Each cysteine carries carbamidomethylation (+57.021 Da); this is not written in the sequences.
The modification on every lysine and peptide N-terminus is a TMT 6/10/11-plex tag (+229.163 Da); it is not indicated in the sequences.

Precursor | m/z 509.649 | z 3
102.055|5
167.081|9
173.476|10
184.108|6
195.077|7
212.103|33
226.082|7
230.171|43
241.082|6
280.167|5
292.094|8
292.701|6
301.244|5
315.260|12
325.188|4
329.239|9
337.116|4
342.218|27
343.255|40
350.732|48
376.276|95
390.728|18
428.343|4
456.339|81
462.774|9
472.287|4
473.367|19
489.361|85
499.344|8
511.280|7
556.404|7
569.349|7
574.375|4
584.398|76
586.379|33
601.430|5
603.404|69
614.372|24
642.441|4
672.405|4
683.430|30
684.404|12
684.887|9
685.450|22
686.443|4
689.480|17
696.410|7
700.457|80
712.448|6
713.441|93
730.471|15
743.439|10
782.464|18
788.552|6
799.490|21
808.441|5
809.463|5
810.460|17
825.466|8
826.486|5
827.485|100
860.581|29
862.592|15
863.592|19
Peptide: ILQENPNLK
Estimated confidence: firm
Alternatives: none found
PTMs: only the fixed ones
Chemical formula: C63[13C]8H121N15[15N]2O19
Calculated monoisotopic mass: 1525.9234 Da
Share of listed intensity explained: 74%
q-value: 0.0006
Species: Chlamydomonas reinhardtii
Precursor neutral mass: 1525.925 Da
Order taken from the database: none
Ions assigned: {"b5": 827.49, "y1": 376.28, "b4": 713.44, "y2": 489.36, "b2": 456.34, "y4": 700.46, "b3": 584.40, "y3": 603.40, "y4++": 350.73, "cleaved tag": 230.17, "b1": 343.26, "y3-NH3": 586.38, "internal-NP": 212.10, "y4-NH3": 683.43, "y4-NH3++": 342.22, "a4": 685.45, "a5": 799.49, "b5-NH3": 810.46, "a1": 315.26, "a3": 556.40, "b4-NH3": 696.41, "internal-NP-CO": 184.11, "immonium E": 102.06, "a2": 428.34, "internal-PNL": 325.19}

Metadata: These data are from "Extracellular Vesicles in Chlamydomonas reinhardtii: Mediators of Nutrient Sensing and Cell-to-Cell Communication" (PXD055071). Material from Chlamydomonas reinhardtii was analysed. Experimental condition: material: extracellular vesicles from culture medium. Proteolytic enzyme: trypsin. Mass spectrometer Orbitrap Fusion, fragmentation HCD.